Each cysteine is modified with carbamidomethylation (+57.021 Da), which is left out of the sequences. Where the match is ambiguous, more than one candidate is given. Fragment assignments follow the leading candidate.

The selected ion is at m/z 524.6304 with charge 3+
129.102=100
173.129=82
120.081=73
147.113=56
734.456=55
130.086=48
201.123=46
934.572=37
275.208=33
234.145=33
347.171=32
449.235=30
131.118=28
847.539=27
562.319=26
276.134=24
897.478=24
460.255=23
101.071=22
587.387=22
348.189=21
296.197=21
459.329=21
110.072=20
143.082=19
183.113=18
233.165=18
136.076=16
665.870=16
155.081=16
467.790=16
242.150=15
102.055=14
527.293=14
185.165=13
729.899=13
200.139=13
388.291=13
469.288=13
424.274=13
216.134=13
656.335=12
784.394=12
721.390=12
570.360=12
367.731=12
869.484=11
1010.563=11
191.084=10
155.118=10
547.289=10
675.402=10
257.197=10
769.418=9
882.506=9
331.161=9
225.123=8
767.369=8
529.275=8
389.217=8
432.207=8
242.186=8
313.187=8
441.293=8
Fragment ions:
129.102,y1-H2O
147.113,y1
130.086,y1-NH3
234.145,y2
449.235,y4
562.319,y5
897.478,b7
101.071,imm. Q
348.189,y3
665.870,y11++
242.150,b2
102.055,imm. E
527.293,b4
729.899,y12++
216.134,y2-H2O
721.390,y12-NH3++
869.484,a7
1010.563,b8
675.402,y6
331.161,y3-NH3
225.123,y4++
432.207,y4-NH3
Best match: LQERLQEILTNSK, confident
Mods: none; Theoretical neutral mass: 1570.8679 Da; Precursor mass error: +1.0 ppm; Matched intensity: 37%; Bonds covered: 9 of 12; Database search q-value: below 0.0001; Residues whose order the peaks leave open: E3-R4, L5-E7
Another precursor seems to contribute: LSLFQAIKK, 2+, precursor 524.33. Ions: b2 201.123, y2 275.208, y3 388.291, y4 459.329, y5 587.387, y6 734.456, y7 847.539, y8 934.572

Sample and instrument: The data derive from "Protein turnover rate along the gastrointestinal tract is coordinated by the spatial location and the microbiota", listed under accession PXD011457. Source organism: Mus musculus. Sample conditions: fraction: SAX fraction pH 11. The peptides result from digestion with trypsin. The peptide ions were fragmented by HCD.